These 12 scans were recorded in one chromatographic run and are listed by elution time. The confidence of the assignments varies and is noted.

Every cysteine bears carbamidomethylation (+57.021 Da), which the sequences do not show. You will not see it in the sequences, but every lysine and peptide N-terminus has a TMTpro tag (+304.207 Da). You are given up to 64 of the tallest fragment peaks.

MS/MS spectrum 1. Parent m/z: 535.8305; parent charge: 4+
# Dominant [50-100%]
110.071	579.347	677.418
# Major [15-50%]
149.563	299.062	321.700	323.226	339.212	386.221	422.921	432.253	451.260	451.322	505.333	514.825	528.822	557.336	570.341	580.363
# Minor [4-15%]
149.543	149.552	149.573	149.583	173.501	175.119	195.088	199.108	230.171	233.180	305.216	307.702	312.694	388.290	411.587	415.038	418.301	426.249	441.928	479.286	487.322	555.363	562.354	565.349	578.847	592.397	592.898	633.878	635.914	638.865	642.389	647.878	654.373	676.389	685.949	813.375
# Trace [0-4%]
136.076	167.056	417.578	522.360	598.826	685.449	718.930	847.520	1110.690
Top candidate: ISHEVSPVKPIAVR, probability 0.90
Molecular formula: C85[13C]14H168N22[15N]4O25 | Taxon: Mus musculus
Assigned peaks: immonium H at 110.07, b2 at 505.33, b4^2 at 386.22, b3^2 at 321.70, y9^2 at 635.91, y8^2 13C at 592.90, whole tag at 305.22, b3-18^2 at 312.69, b1 at 418.30, y8^2 at 592.40, y10^2 13C at 685.95, b2-18 at 487.32, y5 at 555.36, b3 at 642.39, y1 at 175.12, y10^2 at 685.45

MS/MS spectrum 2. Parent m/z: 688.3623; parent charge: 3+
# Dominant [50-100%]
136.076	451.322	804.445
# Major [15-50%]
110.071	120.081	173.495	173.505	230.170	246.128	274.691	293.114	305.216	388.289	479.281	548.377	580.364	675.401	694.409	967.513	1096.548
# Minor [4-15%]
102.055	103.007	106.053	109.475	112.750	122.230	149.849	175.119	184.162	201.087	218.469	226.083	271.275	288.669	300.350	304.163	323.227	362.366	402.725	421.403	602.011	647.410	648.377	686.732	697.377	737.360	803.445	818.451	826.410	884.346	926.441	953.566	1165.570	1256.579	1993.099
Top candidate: SSPVEYECINEK, probability 0.99
Molecular formula: C77[13C]14H145N17[15N]4O30S | Taxon: Mus musculus
Assigned peaks: b5 at 804.45, y1 at 451.32, immonium Y at 136.08, y3 at 694.41, b4 at 675.40, b2 at 479.28, whole tag at 305.22, y2 at 580.36, b6 at 967.51, b7 at 1096.55, internal EY at 293.11, immonium E at 102.06, a4 at 647.41, b8 at 1256.58

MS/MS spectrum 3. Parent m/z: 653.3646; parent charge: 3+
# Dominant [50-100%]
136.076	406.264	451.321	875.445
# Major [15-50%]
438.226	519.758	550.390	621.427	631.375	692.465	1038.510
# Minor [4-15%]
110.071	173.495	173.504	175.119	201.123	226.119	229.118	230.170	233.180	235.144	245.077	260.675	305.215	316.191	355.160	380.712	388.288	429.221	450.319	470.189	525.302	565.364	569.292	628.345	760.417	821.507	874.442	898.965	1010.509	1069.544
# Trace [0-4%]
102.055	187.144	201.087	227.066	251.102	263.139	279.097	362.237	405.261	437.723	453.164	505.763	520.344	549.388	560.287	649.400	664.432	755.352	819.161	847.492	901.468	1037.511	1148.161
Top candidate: TPQEDYVEAAVK, probability 0.99
Molecular formula: C75[13C]14H142N16[15N]4O28
Assigned peaks: b5 at 875.45, y1 at 451.32, immonium Y at 136.08, b1 at 406.26, b6 at 1038.51, y2 at 550.39, b3 at 631.38, y3 at 621.43, y4 at 692.47, internal PQED at 470.19, y5 at 821.51, b4 at 760.42, internal VE at 229.12, internal PQ at 226.12, whole tag at 305.22, internal ED at 245.08, a6 at 1010.51, internal YV-28 at 235.14, internal PQE at 355.16, internal VE-28 at 201.12, internal YV at 263.14, internal DY at 279.10, internal DY-28 at 251.10, internal ED-18 at 227.07, immonium E at 102.06, internal EA at 201.09

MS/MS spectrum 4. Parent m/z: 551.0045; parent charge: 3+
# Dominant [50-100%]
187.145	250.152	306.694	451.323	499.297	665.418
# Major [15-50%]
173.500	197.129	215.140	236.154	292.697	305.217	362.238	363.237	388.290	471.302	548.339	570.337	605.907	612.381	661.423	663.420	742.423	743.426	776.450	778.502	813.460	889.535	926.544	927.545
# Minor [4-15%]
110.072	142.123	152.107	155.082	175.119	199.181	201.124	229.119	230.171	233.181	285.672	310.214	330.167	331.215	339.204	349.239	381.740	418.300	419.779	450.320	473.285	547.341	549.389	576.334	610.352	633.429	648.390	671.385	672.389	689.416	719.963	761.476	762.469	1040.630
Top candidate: GHLLLAATPGLAGR, probability 0.99
Molecular formula: C68[13C]7H128N20[15N]2O19 | Taxon: Mus musculus
Assigned peaks: b2 at 499.30, b3^2 at 306.69, b2^2 at 250.15, b4^2 at 363.24, y6 at 570.34, whole tag at 305.22, y9 at 813.46, y10 at 926.54, y8 at 742.42, a2 at 471.30, b3 at 612.38, b1 at 362.24, immonium H at 110.07, b5^2 at 419.78, y1 at 175.12, y7 at 671.39, y5 at 473.29, internal PGLA at 339.20, y6^2 at 285.67

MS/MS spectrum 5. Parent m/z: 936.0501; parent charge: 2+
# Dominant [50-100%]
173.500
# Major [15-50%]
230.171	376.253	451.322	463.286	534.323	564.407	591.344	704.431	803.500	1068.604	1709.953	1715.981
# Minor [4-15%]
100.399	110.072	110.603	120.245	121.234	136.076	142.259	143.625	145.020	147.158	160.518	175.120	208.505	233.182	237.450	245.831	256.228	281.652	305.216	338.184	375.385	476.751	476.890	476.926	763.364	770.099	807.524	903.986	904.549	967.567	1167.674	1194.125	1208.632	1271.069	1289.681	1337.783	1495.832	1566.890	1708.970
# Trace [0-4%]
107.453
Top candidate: ASAGLVTCGSVLK, probability 0.99
Molecular formula: C69[13C]14H145N17[15N]4O24S | Taxon: Mus musculus
Assigned peaks: y1 at 451.32, b5 at 704.43, y7 at 1068.60, b1 at 376.25, b6 at 803.50, y2 at 564.41, b4 at 591.34, b2 at 463.29, b3 at 534.32, whole tag at 305.22, y10 at 1337.78, b7 at 904.55, b10 at 1208.63, y8 at 1167.67, y5 at 807.52, b11-18 at 1289.68, y6 at 967.57

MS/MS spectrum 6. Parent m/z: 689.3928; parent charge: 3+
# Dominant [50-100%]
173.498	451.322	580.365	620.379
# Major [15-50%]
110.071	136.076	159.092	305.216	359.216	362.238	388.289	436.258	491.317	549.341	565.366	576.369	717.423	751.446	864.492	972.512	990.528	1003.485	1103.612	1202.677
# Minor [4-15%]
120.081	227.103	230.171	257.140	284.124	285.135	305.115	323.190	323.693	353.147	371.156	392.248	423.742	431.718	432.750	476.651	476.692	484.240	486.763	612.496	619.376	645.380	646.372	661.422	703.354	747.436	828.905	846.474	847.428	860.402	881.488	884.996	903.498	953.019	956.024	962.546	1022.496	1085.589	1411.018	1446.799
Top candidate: MIAPEGSLVFHEK, probability 0.99
Molecular formula: C82[13C]14H154N18[15N]4O25S | Taxon: Mus musculus
Assigned peaks: b3 at 620.38, y1 at 451.32, y2 at 580.37, y3^2 at 359.22, y4 at 864.49, b7 at 990.53, b7-18 at 972.51, b2 at 549.34, immonium H at 110.07, whole tag at 305.22, b8 at 1103.61, b1 at 436.26, b9 at 1202.68, internal PE at 227.10, y10 at 1446.80, y4^2 at 432.75, internal PEG at 284.12, internal FH at 285.14, b6 at 903.50, b5 at 846.47, y4-18^2 at 423.74, immonium F at 120.08, internal FH-28 at 257.14, internal PEGSL at 484.24, internal PEGS at 371.16

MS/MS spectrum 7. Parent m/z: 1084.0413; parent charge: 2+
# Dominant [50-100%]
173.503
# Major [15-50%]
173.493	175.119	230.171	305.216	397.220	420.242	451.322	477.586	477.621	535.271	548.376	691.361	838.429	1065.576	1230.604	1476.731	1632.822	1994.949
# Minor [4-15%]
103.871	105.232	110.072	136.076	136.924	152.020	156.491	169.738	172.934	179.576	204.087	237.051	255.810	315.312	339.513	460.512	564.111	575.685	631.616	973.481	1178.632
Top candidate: DDGVFVQEVMQNSPAAR, probability 0.90
Molecular formula: C86[13C]7H148N24[15N]2O31S | Taxon: Mus musculus
Assigned peaks: y15 at 1632.82, b2 at 535.27, b5 at 838.43, b4 at 691.36, y4-17 at 397.22, whole tag at 305.22, y11 at 1230.60, y13 at 1476.73, y1 at 175.12, b1 at 420.24

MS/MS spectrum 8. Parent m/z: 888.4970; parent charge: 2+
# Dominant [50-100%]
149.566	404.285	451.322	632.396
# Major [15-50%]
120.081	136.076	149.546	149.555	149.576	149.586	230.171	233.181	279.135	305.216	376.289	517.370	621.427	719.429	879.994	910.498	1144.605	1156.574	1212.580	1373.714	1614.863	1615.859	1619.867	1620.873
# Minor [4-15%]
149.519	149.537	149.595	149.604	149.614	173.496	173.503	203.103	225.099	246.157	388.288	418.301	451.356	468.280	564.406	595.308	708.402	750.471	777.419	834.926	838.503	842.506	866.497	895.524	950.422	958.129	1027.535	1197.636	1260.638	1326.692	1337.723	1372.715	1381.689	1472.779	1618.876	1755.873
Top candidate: VLDSFCEGLK, probability 0.99
Molecular formula: C67[13C]14H132N14[15N]4O23S | Taxon: Bos taurus
Assigned peaks: y1 at 451.32, b1 at 404.29, b3 at 632.40, y3 at 621.43, whole tag at 305.22, a1 at 376.29, y7 at 1144.61, b2 at 517.37, b4 at 719.43, y5 at 910.50, precursor-17^2 at 879.99, immonium F at 120.08, a5 at 838.50, y4 at 750.47, y9 at 1372.72, b5 at 866.50, y2 at 564.41

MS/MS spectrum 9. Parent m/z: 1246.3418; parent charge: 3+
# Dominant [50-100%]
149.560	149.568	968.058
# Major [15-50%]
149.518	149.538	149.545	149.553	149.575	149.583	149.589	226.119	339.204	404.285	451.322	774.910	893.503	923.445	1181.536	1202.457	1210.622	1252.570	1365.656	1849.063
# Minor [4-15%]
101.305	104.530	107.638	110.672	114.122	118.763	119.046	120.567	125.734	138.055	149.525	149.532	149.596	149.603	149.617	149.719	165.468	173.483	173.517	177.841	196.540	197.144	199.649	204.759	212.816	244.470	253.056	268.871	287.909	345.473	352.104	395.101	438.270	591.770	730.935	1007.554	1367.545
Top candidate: VTEECEEAIPQLVPIGETPDKENVK, probability 0.90
Molecular formula: C145[13C]21H273N33[15N]6O54S | Taxon: Mus musculus
Assigned peaks: y12^2 at 968.06, b8 at 1252.57, b9 at 1365.66, b5 at 923.45, b7 at 1181.54, b1 at 404.29, y1 at 451.32

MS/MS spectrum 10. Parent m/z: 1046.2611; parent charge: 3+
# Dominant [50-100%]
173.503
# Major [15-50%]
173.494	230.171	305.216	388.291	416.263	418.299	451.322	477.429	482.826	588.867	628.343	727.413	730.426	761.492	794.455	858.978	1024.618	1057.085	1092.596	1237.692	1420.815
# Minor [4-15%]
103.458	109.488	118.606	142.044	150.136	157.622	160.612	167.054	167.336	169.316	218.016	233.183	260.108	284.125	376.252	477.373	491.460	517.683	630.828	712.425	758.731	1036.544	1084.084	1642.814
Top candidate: AGVKPDAPDQEPEGLALLVPDIQR, probability 0.90
Molecular formula: C127[13C]14H232N32[15N]4O43 | Taxon: Mus musculus
Assigned peaks: b6^2 at 588.87, y13 at 1420.82, b11^2 at 858.98, y5 at 628.34, y3 at 416.26, whole tag at 305.22, b4^2 at 482.83, b9^2 at 730.43, b10^2 at 794.46, b16^2 at 1092.60, b15^2 at 1057.09, y6 at 727.41, y9 at 1024.62, b16-17^2 at 1084.08, b1 at 376.25, internal PDA at 284.13

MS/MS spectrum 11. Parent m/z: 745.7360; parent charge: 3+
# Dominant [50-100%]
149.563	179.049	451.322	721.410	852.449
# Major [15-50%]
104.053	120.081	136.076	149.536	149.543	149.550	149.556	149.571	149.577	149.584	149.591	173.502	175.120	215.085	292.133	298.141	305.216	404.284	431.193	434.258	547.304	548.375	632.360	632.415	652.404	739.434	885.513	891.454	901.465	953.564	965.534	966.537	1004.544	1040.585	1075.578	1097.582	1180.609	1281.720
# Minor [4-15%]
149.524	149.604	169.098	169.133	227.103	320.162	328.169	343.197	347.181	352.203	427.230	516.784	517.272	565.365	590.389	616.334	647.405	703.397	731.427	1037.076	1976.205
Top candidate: EPTAESLQALCALGLAMR, probability 0.99
Molecular formula: C89[13C]7H164N24[15N]2O30S2 | Taxon: Mus musculus
Assigned peaks: immonium M at 104.05, y10 at 1075.58, y9 at 1004.54, y8 at 891.45, whole tag at 305.22, y17^2 at 901.47, b3 at 632.36, b1 at 434.26, y5 at 547.30, y1 at 175.12, y7 at 731.43, b4 at 703.40

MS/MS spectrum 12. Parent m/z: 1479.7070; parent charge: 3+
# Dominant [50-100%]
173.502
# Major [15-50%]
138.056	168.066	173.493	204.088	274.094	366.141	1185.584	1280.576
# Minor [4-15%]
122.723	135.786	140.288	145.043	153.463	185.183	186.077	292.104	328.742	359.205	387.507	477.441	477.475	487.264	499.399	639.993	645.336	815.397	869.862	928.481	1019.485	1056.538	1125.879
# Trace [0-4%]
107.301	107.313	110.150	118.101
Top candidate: MYTDIQEPMLNAAQEQFGGNPFASLVSSSSSAEGTQPSR, probability 0.60
Assigned peaks: y13 at 1280.58, b7 at 1185.58, b4 at 815.40, b5 at 928.48, y3 at 359.21, y4 at 487.26, b6 at 1056.54, y6 at 645.34, y10 at 1019.49

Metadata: Organism of origin: Mus musculus. The study tests whether the microbial metabolite imidazole propionate (ImP) drives atherosclerosis through the imidazoline-1 receptor in myeloid cells. Mouse bone marrow-derived macrophages and embryonic fibroblasts were treated in vitro with or without ImP (10 µM), with or without the receptor antagonist AGN192403, for 3 h, then analysed by proteomics and phosphoproteomics. Proteins were proteolysed with trypsin. Setup: Orbitrap Fusion, HCD.